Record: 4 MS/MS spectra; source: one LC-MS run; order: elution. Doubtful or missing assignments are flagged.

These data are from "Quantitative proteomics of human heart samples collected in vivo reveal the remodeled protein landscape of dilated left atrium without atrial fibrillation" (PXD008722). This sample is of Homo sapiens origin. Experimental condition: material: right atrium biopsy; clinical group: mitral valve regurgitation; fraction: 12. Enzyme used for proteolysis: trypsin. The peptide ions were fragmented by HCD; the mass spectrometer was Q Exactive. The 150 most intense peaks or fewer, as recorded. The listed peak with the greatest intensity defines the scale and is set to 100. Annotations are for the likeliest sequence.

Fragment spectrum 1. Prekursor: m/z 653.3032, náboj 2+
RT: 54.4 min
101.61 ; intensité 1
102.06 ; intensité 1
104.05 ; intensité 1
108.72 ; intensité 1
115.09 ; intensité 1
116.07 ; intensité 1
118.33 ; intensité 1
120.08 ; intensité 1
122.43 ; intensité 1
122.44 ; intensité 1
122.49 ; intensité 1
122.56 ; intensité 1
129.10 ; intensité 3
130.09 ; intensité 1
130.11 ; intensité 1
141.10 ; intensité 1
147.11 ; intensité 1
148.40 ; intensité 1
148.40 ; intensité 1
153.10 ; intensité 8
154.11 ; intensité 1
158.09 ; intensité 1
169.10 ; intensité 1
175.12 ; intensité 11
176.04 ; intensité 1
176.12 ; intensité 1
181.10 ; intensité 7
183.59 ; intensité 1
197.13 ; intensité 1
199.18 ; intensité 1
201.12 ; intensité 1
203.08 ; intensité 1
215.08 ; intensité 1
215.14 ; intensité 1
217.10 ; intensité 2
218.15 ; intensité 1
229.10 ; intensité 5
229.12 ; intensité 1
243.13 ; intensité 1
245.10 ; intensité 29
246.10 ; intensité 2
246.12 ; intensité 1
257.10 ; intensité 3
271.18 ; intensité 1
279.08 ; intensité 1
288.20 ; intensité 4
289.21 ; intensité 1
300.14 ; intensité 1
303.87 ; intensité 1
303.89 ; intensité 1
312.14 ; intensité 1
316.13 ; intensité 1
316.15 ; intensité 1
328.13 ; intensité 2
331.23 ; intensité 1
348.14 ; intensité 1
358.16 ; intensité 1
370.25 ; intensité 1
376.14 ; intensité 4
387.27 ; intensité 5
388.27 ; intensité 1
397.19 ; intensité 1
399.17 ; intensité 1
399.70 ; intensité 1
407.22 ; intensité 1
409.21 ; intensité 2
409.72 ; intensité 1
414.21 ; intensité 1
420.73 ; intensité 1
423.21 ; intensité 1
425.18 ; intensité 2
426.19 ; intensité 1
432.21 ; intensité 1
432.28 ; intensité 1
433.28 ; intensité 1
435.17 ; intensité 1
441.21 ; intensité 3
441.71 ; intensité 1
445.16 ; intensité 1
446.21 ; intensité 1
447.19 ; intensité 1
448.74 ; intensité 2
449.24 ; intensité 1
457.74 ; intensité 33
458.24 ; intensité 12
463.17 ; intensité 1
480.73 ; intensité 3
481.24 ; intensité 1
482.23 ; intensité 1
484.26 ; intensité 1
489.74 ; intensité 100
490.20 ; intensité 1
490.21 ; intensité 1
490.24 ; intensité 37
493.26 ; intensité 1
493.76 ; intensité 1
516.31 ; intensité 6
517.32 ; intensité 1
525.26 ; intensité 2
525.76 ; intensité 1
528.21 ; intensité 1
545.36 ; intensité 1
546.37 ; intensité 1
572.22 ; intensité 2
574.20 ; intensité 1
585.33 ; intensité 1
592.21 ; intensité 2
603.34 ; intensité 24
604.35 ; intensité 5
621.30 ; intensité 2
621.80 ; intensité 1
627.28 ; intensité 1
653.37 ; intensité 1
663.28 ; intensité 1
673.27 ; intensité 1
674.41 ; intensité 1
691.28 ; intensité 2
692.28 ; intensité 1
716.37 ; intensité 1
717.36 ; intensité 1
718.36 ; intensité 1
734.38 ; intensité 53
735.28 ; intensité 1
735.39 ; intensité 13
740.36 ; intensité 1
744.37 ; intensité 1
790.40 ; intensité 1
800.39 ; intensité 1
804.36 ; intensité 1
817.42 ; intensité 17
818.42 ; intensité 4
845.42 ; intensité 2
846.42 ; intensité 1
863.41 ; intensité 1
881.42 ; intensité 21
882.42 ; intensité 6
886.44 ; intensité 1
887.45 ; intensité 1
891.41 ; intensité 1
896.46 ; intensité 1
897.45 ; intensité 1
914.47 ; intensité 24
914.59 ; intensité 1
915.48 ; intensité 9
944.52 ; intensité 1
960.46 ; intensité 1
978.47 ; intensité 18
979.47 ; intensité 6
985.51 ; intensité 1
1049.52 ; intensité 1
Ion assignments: 175.12 = y1 | 288.20 = y2 | 387.27 = y3 | 516.31 = y4 | 603.34 = y5 | 734.38 = y6 | 881.42 = y7 | 441.21 = y7++ | 978.47 = y8 | 489.74 = y8++ | 1049.52 = y9 | 525.26 = y9++ | 257.10 = b2 | 328.13 = b3 | 425.18 = b4 | 572.22 = b5 | 158.09 = y1-NH3 | 271.18 = y2-NH3 | 370.25 = y3-NH3 | 585.33 = y5-H2O | 716.37 = y6-H2O | 717.36 = y6-NH3 | 817.42 = y7-CH4SO | 863.41 = y7-H2O | 409.21 = y7-CH4SO++ | 432.21 = y7-H2O++ | 914.47 = y8-CH4SO | 960.46 = y8-H2O | 457.74 = y8-CH4SO++ | 480.73 = y8-H2O++ | 985.51 = y9-CH4SO | 493.26 = y9-CH4SO++ | 229.10 = a2 | 300.14 = a3 | 397.19 = a4 | 621.30 = p-CH4SO++ | 141.10 = internal-AP-CO | 169.10 = internal-AP | 201.12 = internal-EV-CO | 217.10 = internal-PM(+15.99)-CO | 229.12 = internal-EV | 245.10 = internal-PM(+15.99) | 279.08 = internal-M(+15.99)M | 316.13 = internal-APM(+15.99) | 316.15 = internal-SEV | 376.14 = internal-PM(+15.99)M | 447.19 = internal-MSEV | 463.17 = internal-PM(+15.99)MS | 592.21 = internal-PM(+15.99)MSE | 691.28 = internal-PM(+15.99)MSEV | 102.06 = immonium E | 104.05 = immonium M | 176.12 = y1 M+1 | 246.10 = internal-PM(+15.99) M+1 | 289.21 = y2 M+1 | 388.27 = y3 M+1 | 409.72 = y7-CH4SO++ M+1 | 426.19 = b4 M+1 | 441.71 = y7++ M+1 | 458.24 = y8-CH4SO++ M+1 | 481.24 = y8-H2O++ M+1 | 490.24 = y8++ M+1 | 493.76 = y9-CH4SO++ M+1 | 517.32 = y4 M+1 | 525.76 = y9++ M+1 | 604.35 = y5 M+1 | 621.80 = p-CH4SO++ M+1 | 692.28 = internal-PM(+15.99)MSEV M+1 | 735.39 = y6 M+1 | 818.42 = y7-CH4SO M+1 | 882.42 = y7 M+1 | 915.48 = y8-CH4SO M+1 | 979.47 = y8 M+1
Proposed peptide: C(+39.99)LAPM(+15.99)MSEVIR 0.75

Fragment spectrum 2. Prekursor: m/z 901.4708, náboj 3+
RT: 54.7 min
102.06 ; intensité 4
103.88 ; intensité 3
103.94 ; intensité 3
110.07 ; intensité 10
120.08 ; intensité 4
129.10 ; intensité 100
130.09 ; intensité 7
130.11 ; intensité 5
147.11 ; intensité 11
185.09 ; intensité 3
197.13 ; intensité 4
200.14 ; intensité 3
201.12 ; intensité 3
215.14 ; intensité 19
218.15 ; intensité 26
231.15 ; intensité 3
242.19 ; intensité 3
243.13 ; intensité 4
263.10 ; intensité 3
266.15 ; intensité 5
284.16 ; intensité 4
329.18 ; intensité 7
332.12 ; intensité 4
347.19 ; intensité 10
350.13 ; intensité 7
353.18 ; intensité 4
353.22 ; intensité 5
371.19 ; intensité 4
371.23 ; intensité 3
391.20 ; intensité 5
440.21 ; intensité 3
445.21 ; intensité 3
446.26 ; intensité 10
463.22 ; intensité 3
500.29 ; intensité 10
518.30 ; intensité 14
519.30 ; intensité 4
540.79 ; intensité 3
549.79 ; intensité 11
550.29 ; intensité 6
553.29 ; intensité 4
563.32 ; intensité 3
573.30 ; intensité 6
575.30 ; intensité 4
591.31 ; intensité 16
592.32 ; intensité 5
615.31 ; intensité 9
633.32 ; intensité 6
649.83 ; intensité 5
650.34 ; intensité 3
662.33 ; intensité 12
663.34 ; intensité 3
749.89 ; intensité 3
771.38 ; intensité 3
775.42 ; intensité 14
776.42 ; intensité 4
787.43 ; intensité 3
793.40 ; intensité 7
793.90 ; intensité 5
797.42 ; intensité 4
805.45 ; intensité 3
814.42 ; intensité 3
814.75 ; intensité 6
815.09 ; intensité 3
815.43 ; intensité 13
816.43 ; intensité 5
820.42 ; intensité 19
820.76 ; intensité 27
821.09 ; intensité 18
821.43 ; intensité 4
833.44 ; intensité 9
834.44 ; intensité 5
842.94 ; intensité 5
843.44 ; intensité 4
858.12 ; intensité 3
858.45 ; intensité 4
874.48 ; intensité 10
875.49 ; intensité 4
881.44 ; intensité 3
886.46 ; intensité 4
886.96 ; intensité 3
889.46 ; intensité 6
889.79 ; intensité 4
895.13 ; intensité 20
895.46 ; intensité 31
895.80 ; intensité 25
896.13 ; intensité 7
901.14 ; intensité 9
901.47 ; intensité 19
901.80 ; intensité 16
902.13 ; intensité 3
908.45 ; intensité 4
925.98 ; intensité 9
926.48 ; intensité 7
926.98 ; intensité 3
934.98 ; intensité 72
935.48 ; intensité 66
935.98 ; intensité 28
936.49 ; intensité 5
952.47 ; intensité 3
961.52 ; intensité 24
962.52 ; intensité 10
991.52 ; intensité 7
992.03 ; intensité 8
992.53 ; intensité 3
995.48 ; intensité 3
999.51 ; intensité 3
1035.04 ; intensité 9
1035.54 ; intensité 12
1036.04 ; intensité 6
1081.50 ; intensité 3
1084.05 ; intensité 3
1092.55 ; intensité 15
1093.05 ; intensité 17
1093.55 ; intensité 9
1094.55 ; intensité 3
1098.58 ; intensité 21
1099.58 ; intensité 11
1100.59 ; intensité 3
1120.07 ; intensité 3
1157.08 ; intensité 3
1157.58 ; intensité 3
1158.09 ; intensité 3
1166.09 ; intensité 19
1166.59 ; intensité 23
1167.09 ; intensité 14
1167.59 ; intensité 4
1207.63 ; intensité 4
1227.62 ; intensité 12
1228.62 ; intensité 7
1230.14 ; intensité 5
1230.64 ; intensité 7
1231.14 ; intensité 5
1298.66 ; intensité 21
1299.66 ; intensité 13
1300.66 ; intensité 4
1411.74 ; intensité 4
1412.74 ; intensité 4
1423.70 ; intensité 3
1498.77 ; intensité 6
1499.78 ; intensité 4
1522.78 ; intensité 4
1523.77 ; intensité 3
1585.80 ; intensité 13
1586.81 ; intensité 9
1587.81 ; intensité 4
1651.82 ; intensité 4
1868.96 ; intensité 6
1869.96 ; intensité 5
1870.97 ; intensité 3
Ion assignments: 147.11 = y1 | 218.15 = y2 | 347.19 = y3 | 446.26 = y4 | 575.30 = y5 | 662.33 = y6 | 775.42 = y7 | 874.48 = y8 | 961.52 = y9 | 1098.58 = y10 | 549.79 = y10++ | 1227.62 = y11 | 1298.66 = y12 | 649.83 = y12++ | 1411.74 = y13 | 1498.77 = y14 | 749.89 = y14++ | 1585.80 = y15 | 793.40 = y15++ | 842.94 = y16++ | 886.46 = y17++ | 1868.96 = y18 | 934.98 = y18++ | 991.52 = y19++ | 1035.04 = y20++ | 1092.55 = y21++ | 1166.09 = y22++ | 1230.14 = y23++ | 820.42 = y23+++ | 858.12 = y24+++ | 243.13 = b2 | 371.23 = b3 | 518.30 = b4 | 633.32 = b5 | 833.44 = b7 | 129.10 = y1-H2O | 130.09 = y1-NH3 | 200.14 = y2-H2O | 201.12 = y2-NH3 | 329.18 = y3-H2O | 540.79 = y10-H2O++ | 925.98 = y18-H2O++ | 1084.05 = y21-NH3++ | 1157.08 = y22-H2O++ | 353.22 = b3-H2O | 500.29 = b4-H2O | 615.31 = b5-H2O | 815.43 = b7-H2O | 999.51 = b9-H2O | 1120.07 = b21-NH3++ | 102.06 = a1 | 215.14 = a2 | 805.45 = a7 | 895.13 = p-H2O+++ | 901.14 = p+++ | 185.09 = internal-PS | 242.19 = internal-IK | 263.10 = internal-FD | 266.15 = internal-PSV-H2O | 284.16 = internal-PSV | 332.12 = internal-FDS-H2O | 350.13 = internal-FDS | 371.19 = internal-PSVS | 391.20 = internal-KFD | 463.22 = internal-FDSL | 110.07 = immonium H | 120.08 = immonium F | 130.11 = y1-H2O M+1 | 519.30 = b4 M+1 | 550.29 = y10++ M+1 | 650.34 = y12++ M+1 | 663.34 = y6 M+1 | 776.42 = y7 M+1 | 793.90 = y15++ M+1 | 816.43 = b7-H2O M+1 | 820.76 = y23+++ M+1 | 821.09 = y23+++ M+2 | 821.43 = y23+++ M+3 | 834.44 = b7 M+1 | 843.44 = y16++ M+1 | 858.45 = y24+++ M+1 | 875.49 = y8 M+1 | 886.96 = y17++ M+1 | 895.46 = p-H2O+++ M+1 | 895.80 = p-H2O+++ M+2 | 896.13 = p-H2O+++ M+3 | 901.47 = p+++ M+1 | 901.80 = p+++ M+2 | 902.13 = p+++ M+3 | 926.48 = y18-H2O++ M+1 | 926.98 = y18-H2O++ M+2 | 935.48 = y18++ M+1 | 935.98 = y18++ M+2 | 936.49 = y18++ M+3 | 962.52 = y9 M+1 | 992.03 = y19++ M+1 | 992.53 = y19++ M+2 | 1035.54 = y20++ M+1 | 1036.04 = y20++ M+2 | 1093.05 = y21++ M+1 | 1093.55 = y21++ M+2 | 1099.58 = y10 M+1 | 1100.59 = y10 M+2 | 1157.58 = y22-H2O++ M+1 | 1158.09 = y22-H2O++ M+2 | 1166.59 = y22++ M+1 | 1167.09 = y22++ M+2 | 1167.59 = y22++ M+3 | 1228.62 = y11 M+1 | 1230.64 = y23++ M+1 | 1231.14 = y23++ M+2 | 1299.66 = y12 M+1 | 1300.66 = y12 M+2 | 1412.74 = y13 M+1 | 1499.78 = y14 M+1 | 1586.81 = y15 M+1 | 1587.81 = y15 M+2 | 1869.96 = y18 M+1 | 1870.97 = y18 M+2
Proposed peptide: EIKFDSLPSVSSIAEHSVLSEVEAK isolated at M+1 0.99

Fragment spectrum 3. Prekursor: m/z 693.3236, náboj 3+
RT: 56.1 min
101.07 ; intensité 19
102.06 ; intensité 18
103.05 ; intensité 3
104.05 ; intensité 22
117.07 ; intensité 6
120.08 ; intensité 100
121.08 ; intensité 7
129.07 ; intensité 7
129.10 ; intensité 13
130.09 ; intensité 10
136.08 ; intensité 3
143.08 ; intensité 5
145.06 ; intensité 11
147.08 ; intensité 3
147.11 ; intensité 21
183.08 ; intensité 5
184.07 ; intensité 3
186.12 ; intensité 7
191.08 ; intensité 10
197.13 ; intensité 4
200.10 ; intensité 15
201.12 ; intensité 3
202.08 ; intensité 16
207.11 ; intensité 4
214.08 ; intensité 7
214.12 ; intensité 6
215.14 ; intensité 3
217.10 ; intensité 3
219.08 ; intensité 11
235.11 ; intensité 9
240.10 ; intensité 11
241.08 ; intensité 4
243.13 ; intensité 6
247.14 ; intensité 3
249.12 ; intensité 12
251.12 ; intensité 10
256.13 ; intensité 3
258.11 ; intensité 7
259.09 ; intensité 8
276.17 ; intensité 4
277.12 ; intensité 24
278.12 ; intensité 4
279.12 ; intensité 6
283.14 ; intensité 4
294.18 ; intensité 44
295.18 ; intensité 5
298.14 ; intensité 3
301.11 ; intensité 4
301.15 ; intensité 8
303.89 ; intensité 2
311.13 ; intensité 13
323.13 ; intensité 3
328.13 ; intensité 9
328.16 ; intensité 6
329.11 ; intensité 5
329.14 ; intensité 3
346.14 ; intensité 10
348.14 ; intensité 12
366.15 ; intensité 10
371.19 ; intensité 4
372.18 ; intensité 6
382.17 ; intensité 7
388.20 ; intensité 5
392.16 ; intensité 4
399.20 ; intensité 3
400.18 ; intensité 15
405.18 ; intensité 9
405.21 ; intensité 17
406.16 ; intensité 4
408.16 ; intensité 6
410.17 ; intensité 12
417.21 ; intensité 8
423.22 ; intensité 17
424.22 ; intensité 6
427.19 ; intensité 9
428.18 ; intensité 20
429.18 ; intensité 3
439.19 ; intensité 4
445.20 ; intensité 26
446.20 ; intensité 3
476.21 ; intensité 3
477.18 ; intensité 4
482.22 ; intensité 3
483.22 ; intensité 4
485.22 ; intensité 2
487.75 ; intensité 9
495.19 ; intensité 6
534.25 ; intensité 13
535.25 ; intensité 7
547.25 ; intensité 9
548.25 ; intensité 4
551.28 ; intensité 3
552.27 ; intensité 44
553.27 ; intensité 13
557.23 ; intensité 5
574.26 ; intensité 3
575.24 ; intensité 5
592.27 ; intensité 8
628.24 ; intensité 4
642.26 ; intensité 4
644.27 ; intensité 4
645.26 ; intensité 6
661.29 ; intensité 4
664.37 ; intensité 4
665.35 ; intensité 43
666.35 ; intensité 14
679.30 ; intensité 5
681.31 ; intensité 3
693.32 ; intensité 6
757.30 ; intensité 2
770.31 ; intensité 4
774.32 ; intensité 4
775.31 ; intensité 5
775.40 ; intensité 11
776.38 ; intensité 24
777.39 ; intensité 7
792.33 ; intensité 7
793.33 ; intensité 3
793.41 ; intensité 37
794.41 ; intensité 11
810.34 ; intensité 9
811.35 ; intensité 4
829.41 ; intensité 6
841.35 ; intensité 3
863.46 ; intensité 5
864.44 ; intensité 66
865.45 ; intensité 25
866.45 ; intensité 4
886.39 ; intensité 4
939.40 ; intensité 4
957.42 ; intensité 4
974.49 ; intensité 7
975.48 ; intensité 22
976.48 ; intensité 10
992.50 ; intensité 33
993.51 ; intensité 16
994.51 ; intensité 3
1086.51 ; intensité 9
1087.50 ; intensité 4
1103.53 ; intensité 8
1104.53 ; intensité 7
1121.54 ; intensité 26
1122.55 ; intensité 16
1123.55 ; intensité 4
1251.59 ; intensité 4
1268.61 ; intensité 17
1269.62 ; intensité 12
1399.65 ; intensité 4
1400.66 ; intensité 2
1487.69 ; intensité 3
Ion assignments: 147.11 = y1 | 294.18 = y2 | 423.22 = y3 | 552.27 = y4 | 665.35 = y5 | 793.41 = y6 | 864.44 = y7 | 992.50 = y8 | 1121.54 = y9 | 1268.61 = y10 | 1399.65 = y11 | 145.06 = b2 | 346.14 = b4 | 445.20 = b5 | 592.27 = b6 | 679.30 = b7 | 810.34 = b8 | 957.42 = b9 | 129.10 = y1-H2O | 130.09 = y1-NH3 | 276.17 = y2-H2O | 405.21 = y3-H2O | 534.25 = y4-H2O | 775.40 = y6-H2O | 776.38 = y6-NH3 | 388.20 = y6-H2O++ | 974.49 = y8-H2O | 975.48 = y8-NH3 | 487.75 = y8-H2O++ | 1103.53 = y9-H2O | 1251.59 = y10-NH3 | 214.08 = b3-H2O | 328.13 = b4-H2O | 329.11 = b4-NH3 | 427.19 = b5-H2O | 428.18 = b5-NH3 | 574.26 = b6-H2O | 575.24 = b6-NH3 | 661.29 = b7-H2O | 792.33 = b8-H2O | 939.40 = b9-H2O | 117.07 = a2 | 417.21 = a5 | 693.32 = p+++ | 184.07 = internal-SN-H2O | 186.12 = internal-NV-CO | 191.08 = internal-SM-CO | 200.10 = internal-QA | 202.08 = internal-SN | 207.11 = internal-FS-CO | 214.12 = internal-NV | 215.14 = internal-IQ(+0.98)-CO | 217.10 = internal-FS-H2O | 219.08 = internal-SM | 235.11 = internal-FS | 240.10 = internal-EQ-H2O | 241.08 = internal-Q(+0.98)E-H2O | 243.13 = internal-IQ(+0.98) | 247.14 = internal-VF | 249.12 = internal-FE-CO | 251.12 = internal-MF-CO | 258.11 = internal-EQ | 259.09 = internal-Q(+0.98)E | 277.12 = internal-FE | 279.12 = internal-MF | 283.14 = internal-SNV-H2O | 301.15 = internal-SNV | 311.13 = internal-EQA-H2O | 328.16 = internal-QAQ | 329.14 = internal-EQA | 348.14 = internal-FSM-H2O | 366.15 = internal-FSM | 371.19 = internal-QIQ(+0.98) | 372.18 = internal-IQ(+0.98)E | 405.18 = internal-FEQ | 406.16 = internal-Q(+0.98)EF | 408.16 = internal-MFE | 476.21 = internal-FEQA | 495.19 = internal-SMFE | 101.07 = immonium Q | 102.06 = immonium E | 104.05 = immonium M | 120.08 = immonium F | 121.08 = immonium F M+1 | 278.12 = internal-FE M+1 | 295.18 = y2 M+1 | 429.18 = b5-NH3 M+1 | 446.20 = b5 M+1 | 535.25 = y4-H2O M+1 | 553.27 = y4 M+1 | 666.35 = y5 M+1 | 777.39 = y6-NH3 M+1 | 794.41 = y6 M+1 | 811.35 = b8 M+1 | 865.45 = y7 M+1 | 866.45 = y7 M+2 | 976.48 = y8-NH3 M+1 | 993.51 = y8 M+1 | 994.51 = y8 M+2 | 1122.55 = y9 M+1 | 1123.55 = y9 M+2 | 1269.62 = y10 M+1 | 1400.66 = y11 M+1
Proposed peptide: GSSNVFSMFEQAQIQ(+0.98)EFK 0.99

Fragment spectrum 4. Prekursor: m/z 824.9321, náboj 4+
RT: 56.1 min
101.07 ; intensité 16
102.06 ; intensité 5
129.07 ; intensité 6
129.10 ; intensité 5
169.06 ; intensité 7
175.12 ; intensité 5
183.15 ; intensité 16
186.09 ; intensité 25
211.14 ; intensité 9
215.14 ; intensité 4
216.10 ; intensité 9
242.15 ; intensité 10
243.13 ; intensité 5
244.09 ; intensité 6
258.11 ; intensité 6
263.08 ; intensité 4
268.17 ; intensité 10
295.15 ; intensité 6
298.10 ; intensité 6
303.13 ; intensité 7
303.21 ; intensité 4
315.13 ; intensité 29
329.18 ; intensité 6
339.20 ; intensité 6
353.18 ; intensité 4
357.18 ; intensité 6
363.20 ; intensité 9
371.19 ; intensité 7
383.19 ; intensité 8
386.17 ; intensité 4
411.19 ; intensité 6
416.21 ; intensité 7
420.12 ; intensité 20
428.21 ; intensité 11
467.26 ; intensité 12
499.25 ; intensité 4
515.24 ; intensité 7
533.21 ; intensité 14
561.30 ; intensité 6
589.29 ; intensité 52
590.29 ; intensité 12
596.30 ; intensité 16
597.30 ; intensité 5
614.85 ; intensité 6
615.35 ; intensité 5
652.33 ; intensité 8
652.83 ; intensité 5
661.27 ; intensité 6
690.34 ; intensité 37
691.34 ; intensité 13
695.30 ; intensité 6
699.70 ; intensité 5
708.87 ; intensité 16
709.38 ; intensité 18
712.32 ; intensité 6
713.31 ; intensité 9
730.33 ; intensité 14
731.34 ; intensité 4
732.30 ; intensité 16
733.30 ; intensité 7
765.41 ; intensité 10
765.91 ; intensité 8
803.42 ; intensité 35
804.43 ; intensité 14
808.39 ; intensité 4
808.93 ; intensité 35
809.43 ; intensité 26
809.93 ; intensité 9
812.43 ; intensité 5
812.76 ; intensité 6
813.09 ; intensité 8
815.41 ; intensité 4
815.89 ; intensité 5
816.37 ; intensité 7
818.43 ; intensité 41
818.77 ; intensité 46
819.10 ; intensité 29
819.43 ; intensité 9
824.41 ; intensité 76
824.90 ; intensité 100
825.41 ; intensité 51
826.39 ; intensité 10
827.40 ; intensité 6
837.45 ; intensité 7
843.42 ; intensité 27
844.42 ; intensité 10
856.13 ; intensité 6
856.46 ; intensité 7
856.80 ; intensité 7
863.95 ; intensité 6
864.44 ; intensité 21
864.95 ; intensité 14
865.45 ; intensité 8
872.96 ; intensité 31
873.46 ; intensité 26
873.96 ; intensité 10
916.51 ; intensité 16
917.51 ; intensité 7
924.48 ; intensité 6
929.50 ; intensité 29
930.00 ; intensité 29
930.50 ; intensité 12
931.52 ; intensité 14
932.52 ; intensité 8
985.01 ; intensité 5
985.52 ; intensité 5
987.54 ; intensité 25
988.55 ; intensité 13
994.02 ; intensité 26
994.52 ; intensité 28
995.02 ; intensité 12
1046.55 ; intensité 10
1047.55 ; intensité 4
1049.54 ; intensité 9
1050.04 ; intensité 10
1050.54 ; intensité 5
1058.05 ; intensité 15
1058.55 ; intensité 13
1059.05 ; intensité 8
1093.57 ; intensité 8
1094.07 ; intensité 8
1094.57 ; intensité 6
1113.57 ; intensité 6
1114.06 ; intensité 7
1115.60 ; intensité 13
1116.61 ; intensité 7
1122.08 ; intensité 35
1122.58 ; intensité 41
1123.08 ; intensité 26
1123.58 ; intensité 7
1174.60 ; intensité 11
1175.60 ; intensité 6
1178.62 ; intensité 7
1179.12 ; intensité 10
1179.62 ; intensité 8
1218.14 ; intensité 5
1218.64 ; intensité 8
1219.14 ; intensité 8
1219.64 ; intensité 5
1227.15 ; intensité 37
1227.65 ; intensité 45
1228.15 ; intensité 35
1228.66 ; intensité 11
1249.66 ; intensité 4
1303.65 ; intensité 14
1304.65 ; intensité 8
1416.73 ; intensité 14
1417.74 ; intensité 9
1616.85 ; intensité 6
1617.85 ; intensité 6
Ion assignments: 175.12 = y1 | 363.20 = y3 | 589.29 = y5 | 295.15 = y5++ | 690.34 = y6 | 803.42 = y7 | 931.52 = y8 | 1046.55 = y9 | 1174.60 = y10 | 1303.65 = y11 | 652.33 = y11++ | 1416.73 = y12 | 708.87 = y12++ | 765.41 = y13++ | 1616.85 = y14 | 808.93 = y14++ | 872.96 = y15++ | 929.50 = y16++ | 994.02 = y17++ | 1058.05 = y18++ | 1093.57 = y19++ | 1122.08 = y20++ | 1178.62 = y21++ | 1227.15 = y22++ | 818.43 = y22+++ | 856.13 = y23+++ | 186.09 = b2 | 315.13 = b3 | 428.21 = b4 | 515.24 = b5 | 730.33 = b7 | 843.42 = b8 | 863.95 = y15-H2O++ | 864.44 = y15-NH3++ | 985.01 = y17-H2O++ | 1049.54 = y18-NH3++ | 1113.57 = y20-NH3++ | 1218.14 = y22-H2O++ | 1218.64 = y22-NH3++ | 169.06 = b2-NH3 | 298.10 = b3-NH3 | 411.19 = b4-NH3 | 712.32 = b7-H2O | 713.31 = b7-NH3 | 129.07 = internal-GA | 183.15 = internal-LP-CO | 211.14 = internal-LP | 215.14 = internal-LT | 216.10 = internal-SQ | 242.15 = internal-QL | 243.13 = internal-EL | 244.09 = internal-NE | 258.11 = internal-QE | 268.17 = internal-PLG | 303.13 = internal-SSQ | 329.18 = internal-SQL | 339.20 = internal-QLP | 353.18 = internal-QEL-H2O | 357.18 = internal-NEL | 371.19 = internal-QEL | 386.17 = internal-GAQE | 416.21 = internal-LSSQ | 467.26 = internal-PLGAQ | 499.25 = internal-QELQ | 596.30 = internal-PLGAQE | 101.07 = immonium Q | 102.06 = immonium E | 590.29 = y5 M+1 | 597.30 = internal-PLGAQE M+1 | 652.83 = y11++ M+1 | 691.34 = y6 M+1 | 709.38 = y12++ M+1 | 731.34 = b7 M+1 | 765.91 = y13++ M+1 | 804.43 = y7 M+1 | 809.43 = y14++ M+1 | 809.93 = y14++ M+2 | 818.77 = y22+++ M+1 | 819.10 = y22+++ M+2 | 819.43 = y22+++ M+3 | 844.42 = b8 M+1 | 856.46 = y23+++ M+1 | 856.80 = y23+++ M+2 | 864.95 = y15-NH3++ M+1 | 865.45 = y15-NH3++ M+2 | 873.46 = y15++ M+1 | 873.96 = y15++ M+2 | 930.00 = y16++ M+1 | 930.50 = y16++ M+2 | 932.52 = y8 M+1 | 985.52 = y17-H2O++ M+1 | 994.52 = y17++ M+1 | 995.02 = y17++ M+2 | 1047.55 = y9 M+1 | 1050.04 = y18-NH3++ M+1 | 1050.54 = y18-NH3++ M+2 | 1058.55 = y18++ M+1 | 1059.05 = y18++ M+2 | 1094.07 = y19++ M+1 | 1094.57 = y19++ M+2 | 1114.06 = y20-NH3++ M+1 | 1122.58 = y20++ M+1 | 1123.08 = y20++ M+2 | 1123.58 = y20++ M+3 | 1175.60 = y10 M+1 | 1179.12 = y21++ M+1 | 1179.62 = y21++ M+2 | 1219.14 = y22-NH3++ M+1 | 1219.64 = y22-NH3++ M+2 | 1227.65 = y22++ M+1 | 1228.15 = y22++ M+2 | 1228.66 = y22++ M+3 | 1304.65 = y11 M+1 | 1417.74 = y12 M+1 | 1617.85 = y14 M+1
Proposed peptide: ANELSSQLPLGAQELQSILEQDKLTPESTR isolated at M+1 0.99